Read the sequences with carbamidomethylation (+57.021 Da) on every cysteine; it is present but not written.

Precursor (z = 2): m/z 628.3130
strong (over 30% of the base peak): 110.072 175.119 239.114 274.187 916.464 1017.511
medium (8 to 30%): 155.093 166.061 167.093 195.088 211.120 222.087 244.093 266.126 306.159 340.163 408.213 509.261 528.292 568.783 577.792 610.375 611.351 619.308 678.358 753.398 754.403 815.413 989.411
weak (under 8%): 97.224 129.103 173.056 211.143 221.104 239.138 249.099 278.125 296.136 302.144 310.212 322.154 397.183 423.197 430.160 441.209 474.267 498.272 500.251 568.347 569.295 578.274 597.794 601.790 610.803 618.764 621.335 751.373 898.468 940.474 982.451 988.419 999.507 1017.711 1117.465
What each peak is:
110.072  imm. H
167.093  int. HG-CO
175.119  y1+
195.088  int. HG
211.120  a2+
221.104  b2-H2O+
239.114  b2+
274.187  y2+
278.125  int. THG-H2O
296.136  int. THG
322.154  b3-H2O+
340.163  b3+
397.183  int. TTHG
408.213  y7++
423.197  b4-H2O+
441.209  b4+
474.267  y4+
500.251  y9-H2O++
509.261  y9++
568.783  y10-H2O++
577.792  y10++
578.274  b5+
619.308  p-H2O++
621.335  y5+
678.358  y6+
815.413  y7+
916.464  y8+
999.507  y9-H2O+
1017.511  y9+
Plausible peptides:
1) THTTHGFAEVR | 99%
Monoisotopic mass: 1254.6105 Da | Precursor mass error: +0.7 ppm | Intensity explained: 68% | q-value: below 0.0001 | Species: Myxococcus xanthus | Neutral mass: 1254.611 Da | Order not shown by the fragments: A8-E9
Further peaks fit a co-eluting peptide: DGAADAPQPAAGGR, 2+, precursor 627.30. Ions: b2+ 173.056, b3+ 244.093, b5+ 430.160, y6+ 528.292, y8+ 753.398

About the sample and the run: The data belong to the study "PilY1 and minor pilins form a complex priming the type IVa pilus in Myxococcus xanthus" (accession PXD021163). Derived from Myxococcus xanthus DK 1622. The sample: strain: DK1622 derivative. Proteins were proteolysed with trypsin. Data acquired on Q Exactive.